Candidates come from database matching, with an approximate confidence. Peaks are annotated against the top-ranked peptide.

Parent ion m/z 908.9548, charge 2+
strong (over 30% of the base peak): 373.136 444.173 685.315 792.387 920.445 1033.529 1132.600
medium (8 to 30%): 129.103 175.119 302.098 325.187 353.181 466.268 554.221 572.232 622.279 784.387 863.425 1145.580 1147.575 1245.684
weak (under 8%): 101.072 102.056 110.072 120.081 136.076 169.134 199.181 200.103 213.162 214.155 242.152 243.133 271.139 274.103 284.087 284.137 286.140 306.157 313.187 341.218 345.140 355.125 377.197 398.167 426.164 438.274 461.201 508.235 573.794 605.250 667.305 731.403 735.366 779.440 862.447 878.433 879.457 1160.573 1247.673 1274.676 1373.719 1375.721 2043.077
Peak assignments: 101.072 = Q immonium, 102.056 = a_1, 175.119 = y_1, 200.103 = internal-AQ, 213.162 = internal-IV, 214.155 = internal-QI-CO, 242.152 = internal-QI, 271.139 = internal-AAQ, 274.103 = a_3, 284.087 = b_3-H2O, 302.098 = b_3, 306.157 = y_2, 313.187 = internal-AQI, 341.218 = internal-QIV, 345.140 = a_4, 355.125 = b_4-H2O, 373.136 = b_4, 377.197 = y_3, 426.164 = b_5-H2O, 444.173 = b_5, 508.235 = y_4, 554.221 = b_6-H2O, 572.232 = b_6, 605.250 = y_5-NH3, 622.279 = y_5, 667.305 = b_7-H2O, 685.315 = b_7, 735.366 = y_6, 784.387 = b_8, 792.387 = y_7, 863.425 = y_8, 879.457 = b_9-H2O, 920.445 = y_9, 1033.529 = y_10, 1132.600 = y_11, 1245.684 = y_12
Suggested sequence: [+27.9949]-TGDAAQIVIGAGINMAMR
Match probability: 80%
Close rivals: T[+27.9949]GDAAQIVIGAGINMAMR (prob. 5%)
Source protein: Bifunctional ligase/repressor BirA (birA, P06709)
Position in protein: 195-212
Observed mass: 1815.895 Da

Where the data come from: The sample analysed here came from Trypanosoma brucei. Conditions of this sample: material: cells; time: bloodstream form. Protease: trypsin. Tandem mass spectra were obtained on Q Exactive. Multiply charged fragments may be listed at their singly charged m/z, since the data were charge-deconvoluted.